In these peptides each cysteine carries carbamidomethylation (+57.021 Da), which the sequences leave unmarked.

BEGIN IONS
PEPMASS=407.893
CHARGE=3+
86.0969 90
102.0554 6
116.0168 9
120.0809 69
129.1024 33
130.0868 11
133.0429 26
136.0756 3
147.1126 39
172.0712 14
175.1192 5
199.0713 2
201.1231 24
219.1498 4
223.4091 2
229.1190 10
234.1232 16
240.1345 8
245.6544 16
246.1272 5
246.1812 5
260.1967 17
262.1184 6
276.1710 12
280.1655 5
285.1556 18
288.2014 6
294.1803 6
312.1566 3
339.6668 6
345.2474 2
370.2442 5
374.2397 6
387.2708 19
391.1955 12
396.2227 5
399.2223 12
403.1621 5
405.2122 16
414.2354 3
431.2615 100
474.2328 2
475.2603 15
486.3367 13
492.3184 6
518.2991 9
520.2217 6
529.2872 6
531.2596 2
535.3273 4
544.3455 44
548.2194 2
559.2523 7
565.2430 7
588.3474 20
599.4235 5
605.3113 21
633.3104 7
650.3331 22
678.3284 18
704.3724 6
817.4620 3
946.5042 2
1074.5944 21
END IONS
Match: FKELCIGNLK
How sure: toss-up, 50%
Alternative assignments: FKELCLGNLK (toss-up, 50%)
Neutral mass: 1220.657 Da
Peak identities, assuming the first: {"86.0969": "imm(L/I)", "102.0554": "imm(E)", "120.0809": "imm(F)", "129.1024": "y1-H2O", "130.0868": "y1-NH3", "133.0429": "imm(C(cam))", "147.1126": "y1", "172.0712": "int. GN", "260.1967": "y2", "276.1710": "b2", "285.1556": "int. IGN", "339.6668": "b5 2+", "374.2397": "y3", "403.1621": "int. ELC", "405.2122": "b3", "414.2354": "y4-NH3", "431.2615": "y4", "518.2991": "b4", "531.2596": "int. KELC", "544.3455": "y5", "650.3331": "a5", "678.3284": "b5", "704.3724": "y6", "817.4620": "y7", "946.5042": "y8", "1074.5944": "y9"}

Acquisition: Sample: Arabidopsis thaliana. The sample: strain: Col-0; material: root; treatment: biotin 150 µM, 1 h; extract: streptavidin pull-down of biotinylated proteins. Digestion was done with trypsin. Instrument: Q Exactive HF. Fragment m/z values are singly charged equivalents where a charge could be assigned, and as recorded otherwise.